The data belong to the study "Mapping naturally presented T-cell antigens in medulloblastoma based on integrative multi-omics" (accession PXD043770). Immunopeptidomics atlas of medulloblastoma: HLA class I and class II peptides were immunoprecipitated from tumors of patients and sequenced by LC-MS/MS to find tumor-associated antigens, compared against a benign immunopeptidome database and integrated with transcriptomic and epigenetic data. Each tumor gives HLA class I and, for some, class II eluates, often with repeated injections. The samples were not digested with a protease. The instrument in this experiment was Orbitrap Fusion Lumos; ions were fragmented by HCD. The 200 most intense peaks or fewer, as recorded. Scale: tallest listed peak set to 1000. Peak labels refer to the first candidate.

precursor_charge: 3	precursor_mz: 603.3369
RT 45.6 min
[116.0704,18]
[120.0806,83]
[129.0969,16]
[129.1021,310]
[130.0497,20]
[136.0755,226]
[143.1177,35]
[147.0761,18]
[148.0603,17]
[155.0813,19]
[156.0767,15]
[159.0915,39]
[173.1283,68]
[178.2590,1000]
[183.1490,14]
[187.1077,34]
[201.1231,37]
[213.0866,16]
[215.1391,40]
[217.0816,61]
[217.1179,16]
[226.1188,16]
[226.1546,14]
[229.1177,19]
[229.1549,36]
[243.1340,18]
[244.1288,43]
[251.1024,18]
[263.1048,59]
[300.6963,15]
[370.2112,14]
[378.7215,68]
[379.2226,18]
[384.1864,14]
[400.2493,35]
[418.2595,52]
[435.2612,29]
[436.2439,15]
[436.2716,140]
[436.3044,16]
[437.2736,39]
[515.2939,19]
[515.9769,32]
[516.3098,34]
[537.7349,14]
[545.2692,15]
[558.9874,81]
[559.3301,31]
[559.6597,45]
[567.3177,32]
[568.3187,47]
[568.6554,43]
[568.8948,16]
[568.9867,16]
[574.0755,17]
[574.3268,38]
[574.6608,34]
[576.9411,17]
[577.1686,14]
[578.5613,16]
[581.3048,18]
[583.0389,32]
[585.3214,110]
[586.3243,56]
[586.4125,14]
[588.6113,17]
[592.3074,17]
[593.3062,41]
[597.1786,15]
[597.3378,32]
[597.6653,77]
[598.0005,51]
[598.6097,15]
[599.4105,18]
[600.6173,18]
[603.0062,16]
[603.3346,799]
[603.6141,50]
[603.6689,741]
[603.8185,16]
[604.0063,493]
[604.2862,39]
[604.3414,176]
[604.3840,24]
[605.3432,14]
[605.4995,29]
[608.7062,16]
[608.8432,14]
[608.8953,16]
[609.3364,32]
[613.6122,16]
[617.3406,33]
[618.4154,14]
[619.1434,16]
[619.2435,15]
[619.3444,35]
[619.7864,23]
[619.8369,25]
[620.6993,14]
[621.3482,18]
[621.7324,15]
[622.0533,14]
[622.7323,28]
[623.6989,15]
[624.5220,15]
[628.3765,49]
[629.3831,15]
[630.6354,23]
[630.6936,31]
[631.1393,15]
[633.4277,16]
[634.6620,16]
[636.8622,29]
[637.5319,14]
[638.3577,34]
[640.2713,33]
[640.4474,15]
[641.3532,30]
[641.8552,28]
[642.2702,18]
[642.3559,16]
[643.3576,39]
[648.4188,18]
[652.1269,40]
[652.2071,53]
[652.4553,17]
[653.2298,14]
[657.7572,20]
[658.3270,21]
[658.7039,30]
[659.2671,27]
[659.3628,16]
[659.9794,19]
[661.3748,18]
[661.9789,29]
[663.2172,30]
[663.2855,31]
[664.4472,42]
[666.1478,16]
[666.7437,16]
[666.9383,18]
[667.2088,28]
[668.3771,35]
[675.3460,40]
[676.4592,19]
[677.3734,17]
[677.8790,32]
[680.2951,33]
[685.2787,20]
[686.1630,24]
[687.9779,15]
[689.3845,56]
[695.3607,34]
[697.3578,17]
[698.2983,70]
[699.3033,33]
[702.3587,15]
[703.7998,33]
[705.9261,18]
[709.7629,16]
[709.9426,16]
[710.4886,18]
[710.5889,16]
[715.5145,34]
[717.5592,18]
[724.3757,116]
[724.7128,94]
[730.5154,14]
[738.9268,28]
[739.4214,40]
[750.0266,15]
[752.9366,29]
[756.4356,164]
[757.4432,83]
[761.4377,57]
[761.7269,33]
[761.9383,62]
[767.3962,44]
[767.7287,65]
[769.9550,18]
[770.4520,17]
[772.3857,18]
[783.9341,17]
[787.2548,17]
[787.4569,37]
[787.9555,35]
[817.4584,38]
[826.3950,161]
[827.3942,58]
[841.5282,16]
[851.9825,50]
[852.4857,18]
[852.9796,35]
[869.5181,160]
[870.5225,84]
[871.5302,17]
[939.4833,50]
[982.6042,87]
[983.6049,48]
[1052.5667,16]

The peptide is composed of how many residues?
Its length is 16 residues.

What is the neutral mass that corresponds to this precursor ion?
The calculation (m/z − 1.00728) × 3 returns 1806.989 Da.

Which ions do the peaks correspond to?
698.30 [y6] | 826.40 [y7] | 939.48 [y8] | 1052.57 [y9] | 817.46 [y14^2+] | 574.33 [y15^3+] | 515.29 [b5] | 628.38 [b6] | 756.44 [b7] | 378.72 [b7^2+] | 869.52 [b8] | 435.26 [b8^2+] | 982.60 [b9] | 648.42 [b12^2+] | 705.93 [b13^2+] | 787.46 [b14^2+] | 851.98 [b15^2+] | 217.08 [y2-H2O] | 680.30 [y6-H2O] | 638.36 [y11-H2O^2+] | 370.21 [b7-NH3^2+] | 147.08 [a2] | 841.53 [a8] | 597.34 [precursor-H2O^3+] | 597.67 [precursor-NH3^3+] | 603.33 [precursor^3+] | 136.08 [imm(Y)] | 379.22 [b7^2+ iso1] | 574.66 [y15^3+ iso1] | 598.00 [precursor-NH3^3+ iso1] | 603.67 [precursor^3+ iso1] | 604.01 [precursor^3+ iso2] | 604.34 [precursor^3+ iso3] | 629.38 [b6 iso1] | 699.30 [y6 iso1] | 757.44 [b7 iso1] | 787.96 [b14^2+ iso1] | 827.39 [y7 iso1] | 852.49 [b15^2+ iso1] | 852.98 [b15^2+ iso2] | 870.52 [b8 iso1] | 871.53 [b8 iso2] | 983.60 [b9 iso1]

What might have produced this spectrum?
{"SSARILQIIKGKDYES": 0.99}